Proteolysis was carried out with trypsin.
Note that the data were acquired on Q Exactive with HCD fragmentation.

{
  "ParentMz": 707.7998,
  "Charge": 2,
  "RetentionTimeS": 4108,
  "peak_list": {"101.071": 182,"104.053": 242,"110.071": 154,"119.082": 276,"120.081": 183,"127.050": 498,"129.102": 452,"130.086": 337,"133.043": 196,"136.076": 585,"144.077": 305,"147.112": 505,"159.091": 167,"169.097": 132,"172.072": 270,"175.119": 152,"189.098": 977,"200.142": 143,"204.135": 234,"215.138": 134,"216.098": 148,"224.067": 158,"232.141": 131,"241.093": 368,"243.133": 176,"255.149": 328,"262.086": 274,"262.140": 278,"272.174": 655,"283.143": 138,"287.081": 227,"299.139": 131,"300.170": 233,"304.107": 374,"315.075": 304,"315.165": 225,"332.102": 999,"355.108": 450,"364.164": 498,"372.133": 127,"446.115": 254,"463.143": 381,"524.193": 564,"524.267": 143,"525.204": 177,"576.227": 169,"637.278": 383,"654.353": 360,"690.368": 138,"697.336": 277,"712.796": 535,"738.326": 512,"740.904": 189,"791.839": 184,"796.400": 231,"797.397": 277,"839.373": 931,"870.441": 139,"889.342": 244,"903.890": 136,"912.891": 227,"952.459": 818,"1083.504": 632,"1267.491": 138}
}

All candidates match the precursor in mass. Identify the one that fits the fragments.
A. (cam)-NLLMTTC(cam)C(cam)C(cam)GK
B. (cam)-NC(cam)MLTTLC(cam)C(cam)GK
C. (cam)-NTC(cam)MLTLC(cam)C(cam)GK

B fits best. Matched b and y ions per candidate: 5 for A, 13 for B and 7 for C.

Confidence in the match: probable
Annotated peaks: 104.053 Imm-M; 129.102 y(1)-H2O; 130.086 y(1)-NH3; 133.043 Imm-C(cam); 144.077 a(1); 147.112 y(1); 172.072 b(1); 204.135 y(2); 215.138 internal-LT; 304.107 a(2); 315.075 b(2)-NH3; 332.102 b(2); 364.164 y(3); 446.115 b(3)-NH3; 463.143 b(3); 524.193 y(4); 576.227 b(4); 637.278 y(5); 738.326 y(6); 839.373 y(7); 952.459 y(8); 1083.504 y(9)